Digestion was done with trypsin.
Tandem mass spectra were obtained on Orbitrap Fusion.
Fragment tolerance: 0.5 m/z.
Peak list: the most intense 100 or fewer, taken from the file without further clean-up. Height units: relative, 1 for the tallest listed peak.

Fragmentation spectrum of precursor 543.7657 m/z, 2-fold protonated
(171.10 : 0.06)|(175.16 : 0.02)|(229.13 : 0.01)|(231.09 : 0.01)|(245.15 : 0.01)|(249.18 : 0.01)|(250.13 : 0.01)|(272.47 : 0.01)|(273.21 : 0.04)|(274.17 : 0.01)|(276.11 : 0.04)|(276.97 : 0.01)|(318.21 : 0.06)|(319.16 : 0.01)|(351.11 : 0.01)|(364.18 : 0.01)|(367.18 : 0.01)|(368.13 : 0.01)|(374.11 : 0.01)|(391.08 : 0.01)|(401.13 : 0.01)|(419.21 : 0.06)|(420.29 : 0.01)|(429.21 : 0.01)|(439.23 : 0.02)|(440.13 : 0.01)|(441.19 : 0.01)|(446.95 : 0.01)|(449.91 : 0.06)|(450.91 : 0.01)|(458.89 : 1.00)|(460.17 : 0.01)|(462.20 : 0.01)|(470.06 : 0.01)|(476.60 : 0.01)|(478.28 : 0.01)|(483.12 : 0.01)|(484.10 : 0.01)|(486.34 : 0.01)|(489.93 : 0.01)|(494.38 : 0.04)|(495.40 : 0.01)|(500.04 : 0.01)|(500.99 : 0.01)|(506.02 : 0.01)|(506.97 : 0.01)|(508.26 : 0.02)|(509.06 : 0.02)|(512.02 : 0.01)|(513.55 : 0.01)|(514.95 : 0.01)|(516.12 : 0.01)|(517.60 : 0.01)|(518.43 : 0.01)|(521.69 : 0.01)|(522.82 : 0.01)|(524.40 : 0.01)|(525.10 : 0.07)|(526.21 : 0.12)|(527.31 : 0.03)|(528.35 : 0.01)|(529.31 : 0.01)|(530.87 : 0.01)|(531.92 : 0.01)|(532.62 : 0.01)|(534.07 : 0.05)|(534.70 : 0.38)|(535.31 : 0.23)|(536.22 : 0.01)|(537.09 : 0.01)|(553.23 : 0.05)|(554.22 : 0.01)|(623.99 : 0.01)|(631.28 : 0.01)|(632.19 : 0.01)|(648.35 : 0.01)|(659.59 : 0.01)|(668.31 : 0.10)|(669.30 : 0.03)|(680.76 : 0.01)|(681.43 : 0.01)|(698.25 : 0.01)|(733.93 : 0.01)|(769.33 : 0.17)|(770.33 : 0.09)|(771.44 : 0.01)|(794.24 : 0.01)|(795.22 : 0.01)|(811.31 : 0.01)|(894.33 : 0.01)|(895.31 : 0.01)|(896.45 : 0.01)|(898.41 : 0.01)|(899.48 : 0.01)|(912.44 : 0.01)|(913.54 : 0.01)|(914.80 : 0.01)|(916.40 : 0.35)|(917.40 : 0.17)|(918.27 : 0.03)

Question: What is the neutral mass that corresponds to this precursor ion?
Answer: Take the m/z, subtract 1.00728, multiply what remains by 2, and you get 1085.517 Da.

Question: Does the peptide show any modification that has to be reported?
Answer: None.

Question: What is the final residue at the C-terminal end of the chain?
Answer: Arginine (R)

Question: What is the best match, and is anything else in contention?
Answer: AVFTDNYTR, probability 0.99

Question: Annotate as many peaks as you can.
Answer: b2 (171.10); y2 (276.11); b3 (318.21); b4 (419.21); b4+i (420.29); y7^2 (458.89); y8^2 (508.26); precursor-H2O^2 (534.70); y4 (553.23); y4+i (554.22); y5 (668.31); y5+i (669.30); y6 (769.33); y6+i (770.33); y7 (916.40); y7+i (917.40)

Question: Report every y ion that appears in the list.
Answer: y2, y4, y5, y6, y7 and y8.